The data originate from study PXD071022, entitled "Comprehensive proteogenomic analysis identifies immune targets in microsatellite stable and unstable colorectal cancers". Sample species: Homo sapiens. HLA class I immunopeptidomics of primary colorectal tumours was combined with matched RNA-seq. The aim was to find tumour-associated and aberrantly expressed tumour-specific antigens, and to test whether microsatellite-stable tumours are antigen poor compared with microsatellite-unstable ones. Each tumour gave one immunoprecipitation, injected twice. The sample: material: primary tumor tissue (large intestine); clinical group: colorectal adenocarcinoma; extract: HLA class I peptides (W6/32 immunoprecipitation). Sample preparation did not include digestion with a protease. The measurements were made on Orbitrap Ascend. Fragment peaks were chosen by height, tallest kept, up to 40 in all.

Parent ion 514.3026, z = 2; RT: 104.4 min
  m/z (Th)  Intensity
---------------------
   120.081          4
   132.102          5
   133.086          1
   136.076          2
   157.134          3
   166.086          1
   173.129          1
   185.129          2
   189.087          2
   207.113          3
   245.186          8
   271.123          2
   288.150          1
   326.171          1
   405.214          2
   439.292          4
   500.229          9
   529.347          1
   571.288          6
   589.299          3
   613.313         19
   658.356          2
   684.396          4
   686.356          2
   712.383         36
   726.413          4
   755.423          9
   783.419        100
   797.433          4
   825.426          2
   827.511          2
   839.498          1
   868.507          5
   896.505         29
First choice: MRPDIVALL, confident
PTMs: none | Calculated mass: 1026.5896 Da | Error: +1.0 ppm | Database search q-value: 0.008 | Neutral mass: 1026.591 Da | Residues the ladder does not order: M1-R2, P3-D4
Identified fragments: y1 (132.102), int AL-CO (157.134), int AL (185.129), y2 (245.186), b2-NH3 (271.123), b2 (288.150), int PDI (326.171), b4 (500.229), b5 (613.313), b6 (712.383), a7 (755.423), b7 (783.419), a8 (868.507), b8 (896.505)